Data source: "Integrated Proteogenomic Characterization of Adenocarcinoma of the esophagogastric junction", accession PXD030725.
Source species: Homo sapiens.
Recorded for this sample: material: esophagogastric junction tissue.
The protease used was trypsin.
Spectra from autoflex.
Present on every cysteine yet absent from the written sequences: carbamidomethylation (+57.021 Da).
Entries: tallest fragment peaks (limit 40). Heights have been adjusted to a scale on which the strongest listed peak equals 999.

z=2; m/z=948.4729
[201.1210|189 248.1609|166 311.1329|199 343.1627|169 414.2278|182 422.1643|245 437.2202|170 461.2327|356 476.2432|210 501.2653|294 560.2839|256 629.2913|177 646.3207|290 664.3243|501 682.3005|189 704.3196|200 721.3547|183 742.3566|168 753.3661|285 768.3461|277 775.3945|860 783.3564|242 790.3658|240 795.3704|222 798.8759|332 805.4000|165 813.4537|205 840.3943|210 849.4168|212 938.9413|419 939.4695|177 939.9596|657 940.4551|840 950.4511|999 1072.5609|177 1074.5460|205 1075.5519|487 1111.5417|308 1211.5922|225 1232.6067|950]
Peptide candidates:
#1 SLVNSYGTADINSLAADGK: 99%
Elemental formula: C80H130N22O31; Monoisotopic mass: 1894.9272 Da; Precursor mass error: +2.1 ppm; Backbone bonds with an ion: 9 of 18; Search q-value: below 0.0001; Protein: Ubiquitin carboxyl-terminal hydrolase 4 (USP4, Q13107); Organism: Homo sapiens; Measured neutral mass: 1894.931 Da; Residues the ladder does not order: S1-L2, A9-I11, N12-L14, A15-K19
Peaks accounted for: b2 = 201.1210 | internal DIN = 343.1627 | b4 = 414.2278 | internal NSYG = 422.1643 | y5 = 461.2327 | b5 = 501.2653 | b6-H2O = 646.3207 | b6 = 664.3243 | b7-NH3 = 704.3196 | b7 = 721.3547 | y8 = 775.3945 | y16-NH3²⁺ = 790.3658 | y16²⁺ = 798.8759 | parent-H2O²⁺ = 939.4695 | parent-NH3²⁺ = 939.9596 | parent-NH3²⁺ iso1 = 940.4551 | y11 = 1074.5460 | y13 = 1232.6067